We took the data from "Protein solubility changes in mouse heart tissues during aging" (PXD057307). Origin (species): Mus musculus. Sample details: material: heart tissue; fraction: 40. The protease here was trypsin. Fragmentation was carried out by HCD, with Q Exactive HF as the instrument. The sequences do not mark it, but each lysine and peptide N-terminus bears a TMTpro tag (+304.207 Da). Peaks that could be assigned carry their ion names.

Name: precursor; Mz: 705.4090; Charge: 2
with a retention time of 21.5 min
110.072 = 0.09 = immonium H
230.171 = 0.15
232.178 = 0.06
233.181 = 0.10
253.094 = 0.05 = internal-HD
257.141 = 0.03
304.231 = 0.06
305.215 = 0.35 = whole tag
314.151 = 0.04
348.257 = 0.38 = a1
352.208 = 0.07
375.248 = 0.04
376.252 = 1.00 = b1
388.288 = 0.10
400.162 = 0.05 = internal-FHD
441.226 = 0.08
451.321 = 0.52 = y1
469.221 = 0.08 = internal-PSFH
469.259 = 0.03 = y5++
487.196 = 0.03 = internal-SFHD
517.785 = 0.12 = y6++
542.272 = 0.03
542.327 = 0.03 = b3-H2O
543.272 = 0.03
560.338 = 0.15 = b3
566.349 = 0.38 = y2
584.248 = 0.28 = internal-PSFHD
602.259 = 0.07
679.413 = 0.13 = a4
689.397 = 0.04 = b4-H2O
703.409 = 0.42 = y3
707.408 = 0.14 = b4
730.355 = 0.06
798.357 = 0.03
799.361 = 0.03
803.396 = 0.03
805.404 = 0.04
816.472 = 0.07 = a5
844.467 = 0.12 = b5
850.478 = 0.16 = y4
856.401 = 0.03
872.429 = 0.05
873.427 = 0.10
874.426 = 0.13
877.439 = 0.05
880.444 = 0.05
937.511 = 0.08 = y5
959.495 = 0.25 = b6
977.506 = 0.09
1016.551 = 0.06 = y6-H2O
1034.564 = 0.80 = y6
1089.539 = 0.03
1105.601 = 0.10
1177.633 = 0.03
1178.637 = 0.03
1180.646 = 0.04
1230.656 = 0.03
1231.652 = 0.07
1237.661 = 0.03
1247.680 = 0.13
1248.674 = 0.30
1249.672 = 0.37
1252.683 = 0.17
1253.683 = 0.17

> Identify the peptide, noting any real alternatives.
APSFHDK 0.99

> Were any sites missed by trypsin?
No site was missed.

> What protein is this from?
Cytochrome c oxidase subunit 7B, mitochondrial (Cox7b, P56393), residues 30 to 36.

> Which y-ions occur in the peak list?
y1, y2, y3, y4, y5 and y6.